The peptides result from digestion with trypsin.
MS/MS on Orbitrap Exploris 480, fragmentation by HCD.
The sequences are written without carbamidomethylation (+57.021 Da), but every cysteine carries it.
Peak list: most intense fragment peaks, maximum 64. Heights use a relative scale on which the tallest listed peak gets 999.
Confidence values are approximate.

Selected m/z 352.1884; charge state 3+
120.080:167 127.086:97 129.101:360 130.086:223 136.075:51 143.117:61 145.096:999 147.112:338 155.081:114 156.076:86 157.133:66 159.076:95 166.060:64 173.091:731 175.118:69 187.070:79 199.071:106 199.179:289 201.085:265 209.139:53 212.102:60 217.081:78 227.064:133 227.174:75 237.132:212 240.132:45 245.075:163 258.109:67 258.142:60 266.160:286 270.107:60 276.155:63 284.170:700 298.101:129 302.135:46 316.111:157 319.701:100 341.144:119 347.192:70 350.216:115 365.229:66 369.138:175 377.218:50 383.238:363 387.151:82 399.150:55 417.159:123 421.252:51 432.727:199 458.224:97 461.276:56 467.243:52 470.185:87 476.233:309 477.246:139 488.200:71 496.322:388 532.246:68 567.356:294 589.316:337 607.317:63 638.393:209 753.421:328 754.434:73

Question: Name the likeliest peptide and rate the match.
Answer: TAEDAALVHK
Assignment confidence: near certain
Other contenders: n/a

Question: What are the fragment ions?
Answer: 147.112 -> y1, 284.170 -> y2, 383.238 -> y3, 496.322 -> y4, 567.356 -> y5, 638.393 -> y6, 319.701 -> y6 2+, 753.421 -> y7, 377.218 -> y7 2+, 173.091 -> b2, 302.135 -> b3, 417.159 -> b4, 488.200 -> b5, 129.101 -> y1-H2O, 130.086 -> y1-NH3, 266.160 -> y2-H2O, 365.229 -> y3-H2O, 432.727 -> y8-H2O 2+, 155.081 -> b2-H2O, 399.150 -> b4-H2O, 470.185 -> b5-H2O, 145.096 -> a2, 159.076 -> internal DA-CO, 187.070 -> internal DA, 201.085 -> internal AE, 209.139 -> internal VH-CO, 217.081 -> internal ED-CO, 227.064 -> internal ED-H2O, 237.132 -> internal VH, 245.075 -> internal ED, 258.109 -> internal DAA, 298.101 -> internal AED-H2O, 316.111 -> internal AED, 350.216 -> internal LVH, 387.151 -> internal AEDA, 421.252 -> internal ALVH

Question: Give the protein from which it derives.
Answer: Phosphatidylinositol-3,5-bisphosphate 3-phosphatase MTMR3 (mtm-3, Q22712), residues 175 to 184.

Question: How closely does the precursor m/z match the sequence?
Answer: Computed m/z 352.1891, giving -2.0 ppm error.

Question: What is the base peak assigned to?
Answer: The signal at m/z 145.096 corresponds to a2, namely the first 2 residues (TA), charge 1+, minus CO.